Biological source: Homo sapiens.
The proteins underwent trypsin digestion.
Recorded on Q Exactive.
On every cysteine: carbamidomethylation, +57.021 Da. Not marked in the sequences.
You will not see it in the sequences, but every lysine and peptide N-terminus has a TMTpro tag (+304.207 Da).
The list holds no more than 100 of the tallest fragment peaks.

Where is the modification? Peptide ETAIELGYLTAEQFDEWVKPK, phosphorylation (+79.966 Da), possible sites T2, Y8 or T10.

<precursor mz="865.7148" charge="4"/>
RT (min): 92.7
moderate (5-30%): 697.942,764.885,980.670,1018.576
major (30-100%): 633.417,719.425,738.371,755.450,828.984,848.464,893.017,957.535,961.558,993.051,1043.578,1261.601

The modification is assigned to Y8: ETAIELGY[Phospho]LTAEQFDEWVKPK. Y8 fits y12^2 at 1043.578 and b8 at 1261.601; the alternative, T10, fails to. There is a fit between b4 at 719.425, b5 at 848.464 and b6 at 961.558 and Y8, and none between b4 at 719.425, b5 at 848.464 and b6 at 961.558 and T2.

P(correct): 99%
Peaks accounted for:
y3: 980.670
y5^2: 633.417
y6^2: 697.942
y7^2: 755.450
y8^2: 828.984
y9^2: 893.017
y10^2: 957.535
y11^2: 993.051
y12^2: 1043.578
b4: 719.425
b5: 848.464
b6: 961.558
b7: 1018.576
b8: 1261.601